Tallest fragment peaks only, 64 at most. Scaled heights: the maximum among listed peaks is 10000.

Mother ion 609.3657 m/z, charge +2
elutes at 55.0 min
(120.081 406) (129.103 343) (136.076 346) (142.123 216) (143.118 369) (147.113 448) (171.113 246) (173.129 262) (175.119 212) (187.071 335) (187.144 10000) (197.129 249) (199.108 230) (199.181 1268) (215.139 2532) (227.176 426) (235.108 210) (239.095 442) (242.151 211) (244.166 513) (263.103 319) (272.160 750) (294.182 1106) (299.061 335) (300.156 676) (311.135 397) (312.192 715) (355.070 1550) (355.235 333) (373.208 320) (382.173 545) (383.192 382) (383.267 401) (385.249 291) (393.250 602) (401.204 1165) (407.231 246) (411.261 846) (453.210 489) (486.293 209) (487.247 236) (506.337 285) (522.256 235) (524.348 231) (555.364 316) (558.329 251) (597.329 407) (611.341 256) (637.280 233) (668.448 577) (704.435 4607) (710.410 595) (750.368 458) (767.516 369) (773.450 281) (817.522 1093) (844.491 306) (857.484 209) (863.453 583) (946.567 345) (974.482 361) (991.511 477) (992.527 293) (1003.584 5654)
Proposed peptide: TLGEIPTLVFK [fairly high]
Mods: none
Molecular formula: C58H96N12O16
Error: +8.3 ppm
Explained intensity: 70%
From protein: Uncharacterized protein KIAA0232 (KIAA0232, Q92628)
Position in protein: 773-783
Protein's organism: Homo sapiens
Neutral mass: 1216.717 Da
Fragment matches: F immonium 120.08, y1-H2O 129.10, int(LG-CO) 143.12, y1 147.11, int(LG) 171.11, int(GE) 187.07, a2 187.14, b2-H2O 197.13, int(PT) 199.11, b2 215.14, a3 244.17, b3 272.16, y2 294.18, int(LGE) 300.16, int(IPT) 312.19, a4 373.21, b4-H2O 383.19, y3 393.25, b4 401.20, int(PTLV) 411.26, y4 506.34, int(PTLVF) 558.33, b6 611.34, y6 704.44, y7 817.52, y8 946.57, y9 1003.58

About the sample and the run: The sample material stems from Homo sapiens. Enzyme used for proteolysis: trypsin. Peptide fragmentation: HCD.